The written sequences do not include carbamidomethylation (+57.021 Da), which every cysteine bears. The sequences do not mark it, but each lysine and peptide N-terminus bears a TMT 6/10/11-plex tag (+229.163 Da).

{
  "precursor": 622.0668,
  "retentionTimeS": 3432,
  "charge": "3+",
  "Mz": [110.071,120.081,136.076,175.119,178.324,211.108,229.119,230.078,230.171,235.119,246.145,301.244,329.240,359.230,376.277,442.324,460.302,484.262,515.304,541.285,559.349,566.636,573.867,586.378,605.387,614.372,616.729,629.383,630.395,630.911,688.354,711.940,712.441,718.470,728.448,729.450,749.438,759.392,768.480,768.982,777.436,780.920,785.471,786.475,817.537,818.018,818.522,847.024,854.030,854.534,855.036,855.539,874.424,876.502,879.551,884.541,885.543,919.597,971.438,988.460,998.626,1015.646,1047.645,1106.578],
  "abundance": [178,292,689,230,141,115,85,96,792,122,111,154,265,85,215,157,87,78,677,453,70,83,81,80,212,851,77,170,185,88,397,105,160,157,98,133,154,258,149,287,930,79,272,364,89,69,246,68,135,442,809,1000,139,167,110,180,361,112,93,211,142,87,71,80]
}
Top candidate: VLYLVQGEKK, 99%
Molecular formula: C79[13C]12H153N16[15N]3O21
Theoretical neutral mass: 1863.1802 Da
Precursor mass error: -0.9 ppm
Explained intensity: 23%
Bonds covered: 7 of 9
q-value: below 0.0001
Source protein: Dynactin subunit 4 (DCTN4, Q9UJW0)
Organism: Homo sapiens
Precursor neutral mass: 1863.179 Da
Residues the ladder does not order: G7-K9
Interpreted peaks: 376.277 -> y1; 919.597 -> y4; 460.302 -> y4^2; 1047.645 -> y5; 573.867 -> y6^2; 711.940 -> y8^2; 768.480 -> y9^2; 329.240 -> b1; 442.324 -> b2; 605.387 -> b3; 718.470 -> b4; 817.537 -> b5; 301.244 -> a1; 136.076 -> imm. Y; 230.171 -> tag ion; 712.441 -> y8^2 isotope
Likely also present: LGDVYVNDAFGTAHR (3+), giving 175.119 -> y1; 484.262 -> y4; 515.304 -> b3; 541.285 -> y5; 614.372 -> b4; 688.354 -> y6; 759.392 -> y7; 777.436 -> b5; 876.502 -> b6; 988.460 -> y9

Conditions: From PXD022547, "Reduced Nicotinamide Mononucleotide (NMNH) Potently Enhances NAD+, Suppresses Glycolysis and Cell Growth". The sample was taken from Homo sapiens. The proteins had been digested by trypsin. These are HCD spectra acquired on Orbitrap Fusion Lumos.